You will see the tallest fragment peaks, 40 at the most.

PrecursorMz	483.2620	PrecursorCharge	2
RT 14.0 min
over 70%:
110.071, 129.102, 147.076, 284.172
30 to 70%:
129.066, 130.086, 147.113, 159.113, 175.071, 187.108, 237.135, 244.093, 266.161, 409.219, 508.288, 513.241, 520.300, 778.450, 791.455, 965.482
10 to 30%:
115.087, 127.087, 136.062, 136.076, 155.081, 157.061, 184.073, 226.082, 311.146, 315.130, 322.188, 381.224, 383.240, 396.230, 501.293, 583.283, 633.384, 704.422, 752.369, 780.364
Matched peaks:
  147.11 y(1) +K
  284.17 y(2) +H
  383.24 y(3) +V
  520.30 y(4) +H
  633.38 y(5) +L
  704.42 y(6) +A
  791.46 y(7) +S
  396.23 y(7)++
  175.07 b(2) +SS
  583.28 b(6)
  129.10 y(1)-H2O
  130.09 y(1)-NH3
  266.16 y(2)-H2O
  157.06 b(2)-H2O
  244.09 b(3)-H2O
  315.13 b(4)-H2O
  147.08 a(2)
  237.14 internal HV
  322.19 internal ALH
  409.22 internal SALH
  110.07 imm(H)
Candidate sequences:
1. SSSALHVHK	0.99
Chemical formula: C41H68N14O13
Monoisotopic mass: 964.5090 Da
Explained intensity: 64%
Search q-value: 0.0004
Neutral mass: 964.509 Da

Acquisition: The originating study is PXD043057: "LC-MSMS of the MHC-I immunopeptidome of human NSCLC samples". The sample under study is from Homo sapiens. Conditions of this sample: material: lung tumor tissue; clinical group: non-small cell lung carcinoma; extract: MHC class I immunoprecipitation (W6/32), eluted peptides. Protease: none. Acquisition was done on orbitrap.